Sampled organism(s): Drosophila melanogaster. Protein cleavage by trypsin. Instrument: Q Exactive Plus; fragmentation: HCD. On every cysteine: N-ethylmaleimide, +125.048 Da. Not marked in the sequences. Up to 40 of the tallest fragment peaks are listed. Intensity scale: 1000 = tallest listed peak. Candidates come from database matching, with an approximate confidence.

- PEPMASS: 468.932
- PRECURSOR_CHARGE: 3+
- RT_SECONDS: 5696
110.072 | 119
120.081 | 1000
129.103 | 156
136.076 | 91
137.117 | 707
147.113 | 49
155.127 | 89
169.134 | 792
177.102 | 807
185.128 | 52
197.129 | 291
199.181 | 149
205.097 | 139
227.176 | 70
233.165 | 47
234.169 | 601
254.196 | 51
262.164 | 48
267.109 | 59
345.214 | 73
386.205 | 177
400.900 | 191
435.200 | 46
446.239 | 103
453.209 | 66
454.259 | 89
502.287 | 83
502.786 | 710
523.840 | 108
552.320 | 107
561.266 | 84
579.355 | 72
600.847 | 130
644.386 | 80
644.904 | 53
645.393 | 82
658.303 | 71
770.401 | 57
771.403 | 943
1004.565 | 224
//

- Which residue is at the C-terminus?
  Arginine, R.

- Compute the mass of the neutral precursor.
  1403.774 Da. Working: subtract the proton mass 1.00728 from the m/z, then multiply by 3.

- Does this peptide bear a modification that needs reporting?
  Yes. Modification list: a heavy SILAC label on K6 and a heavy SILAC label on R12.

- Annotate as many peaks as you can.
  120.081 -> imm. F, 169.134 -> internal-PV-CO, 177.102 -> a2, 185.128 -> y1, 197.129 -> internal-PV, 205.097 -> b2, 234.169 -> internal-PK(+8.01), 386.205 -> y6(2+), 400.900 -> y10(3+), 446.239 -> y3, 454.259 -> y7(2+), 502.786 -> y8(2+), 552.320 -> y9(2+), 561.266 -> y4, 600.847 -> y10(2+), 771.403 -> y6, 1004.565 -> y8

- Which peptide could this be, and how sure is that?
  GFPVPK(+8.01)PIDFNR(+10.01) (confidence 99%)